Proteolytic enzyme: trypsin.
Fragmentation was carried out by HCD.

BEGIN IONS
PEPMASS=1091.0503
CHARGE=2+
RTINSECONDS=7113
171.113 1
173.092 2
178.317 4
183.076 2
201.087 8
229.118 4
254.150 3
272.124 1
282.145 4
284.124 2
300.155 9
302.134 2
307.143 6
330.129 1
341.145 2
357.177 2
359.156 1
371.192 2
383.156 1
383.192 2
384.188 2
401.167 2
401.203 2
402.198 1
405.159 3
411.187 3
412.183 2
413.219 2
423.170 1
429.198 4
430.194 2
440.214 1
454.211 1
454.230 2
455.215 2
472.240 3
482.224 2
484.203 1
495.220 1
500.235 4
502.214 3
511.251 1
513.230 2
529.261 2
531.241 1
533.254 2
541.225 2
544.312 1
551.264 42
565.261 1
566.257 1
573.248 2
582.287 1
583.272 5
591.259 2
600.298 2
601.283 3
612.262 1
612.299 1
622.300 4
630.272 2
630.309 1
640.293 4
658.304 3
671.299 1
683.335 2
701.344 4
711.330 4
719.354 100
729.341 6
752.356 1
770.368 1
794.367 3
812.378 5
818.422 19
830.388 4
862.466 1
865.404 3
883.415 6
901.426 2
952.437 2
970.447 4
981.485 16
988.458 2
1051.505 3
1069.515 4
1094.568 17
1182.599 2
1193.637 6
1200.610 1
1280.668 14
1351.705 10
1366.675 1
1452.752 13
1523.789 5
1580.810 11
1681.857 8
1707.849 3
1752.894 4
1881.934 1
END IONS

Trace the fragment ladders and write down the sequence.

Since the precursor at m/z 1091.0503 has charge 2+, its neutral mass is 2180.086 Da.

y ladder, starting at 19.018 for water plus a proton, read from the C-terminus:
y2 307.143: +288.125 = possibly C(+57.02) + K
y3 454.211: +147.068 = F
y4 551.264: +97.053 = P
y5 622.300: +71.036 = A
y6 719.354: +97.054 = P
y7 818.422: +99.068 = V
y8 981.485: +163.063 = Y
y9 1094.568: +113.083 = L/I
y10 1193.637: +99.069 = V
y11 1280.668: +87.031 = S
y12 1351.705: +71.037 = A
y13 1452.752: +101.047 = T
y14 1523.789: +71.037 = A
y15 1580.810: +57.021 = G
y16 1681.857: +101.047 = T
y17 1752.894: +71.037 = A
y18 1881.934: +129.040 = E
Difference between MH+ and the last y ion: 299.16 = possibly L/I + W

Series: b; read from: N-terminus; start: a proton (1.007):
b2 201.087: +200.080 = possibly A + E
b3 300.155: +99.068 = V
b4 429.198: +129.043 = E
b5 500.235: +71.037 = A
b6 601.283: +101.048 = T
b7 658.304: +57.021 = G
b8 729.341: +71.037 = A
b9 830.388: +101.047 = T
b10 901.426: +71.038 = A
b11 988.458: +87.032 = S
b13 1200.610: +212.152 = possibly L/I + V

These steps get as far as {200.080}VEATGATASVLYVPAPF{288.125}, leaving the gaps open. L stands for leucine or isoleucine, which have the same mass.

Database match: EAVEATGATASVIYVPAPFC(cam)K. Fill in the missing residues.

200.080 Da is EA, whose residues add up to 200.080.
288.125 Da is C(cam)K, whose residues add up to 288.126.
Peptide mass: 2180.082 Da (calculated).

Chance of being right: 0.99
Fragment matches: 307.143 (y(2)); 454.211 (y(3)); 551.264 (y(4)); 622.300 (y(5)); 719.354 (y(6)); 818.422 (y(7)); 981.485 (y(8)); 1094.568 (y(9)); 1193.637 (y(10)); 1280.668 (y(11)); 1351.705 (y(12)); 1452.752 (y(13)); 1523.789 (y(14)); 1580.810 (y(15)); 1681.857 (y(16)); 1752.894 (y(17)); 1881.934 (y(18)); 201.087 (b(2)); 300.155 (b(3)); 429.198 (b(4)); 500.235 (b(5)); 601.283 (b(6)); 658.304 (b(7)); 729.341 (b(8)); 830.388 (b(9)); 901.426 (b(10)); 988.458 (b(11)); 1200.610 (b(13)); 533.254 (y(4)-18); 183.076 (b(2)-18); 282.145 (b(3)-18); 411.187 (b(4)-18); 482.224 (b(5)-18); 583.272 (b(6)-18); 640.293 (b(7)-18); 711.330 (b(8)-18); 812.378 (b(9)-18); 883.415 (b(10)-18); 970.447 (b(11)-18); 1069.515 (b(12)-18); 1182.599 (b(13)-18); 173.092 (a(2)); 401.203 (a(4)); 472.240 (a(5)); 630.309 (a(7)); 701.344 (a(8)); 171.113 (int. AV); 229.118 (int. VE); 284.124 (int. EAT-18); 302.134 (int. EAT); 359.156 (int. EATG); 371.192 (int. AVEA); 405.159 (int. PFC(cam)); 413.219 (int. PAPF); 573.248 (int. PAPFC(cam))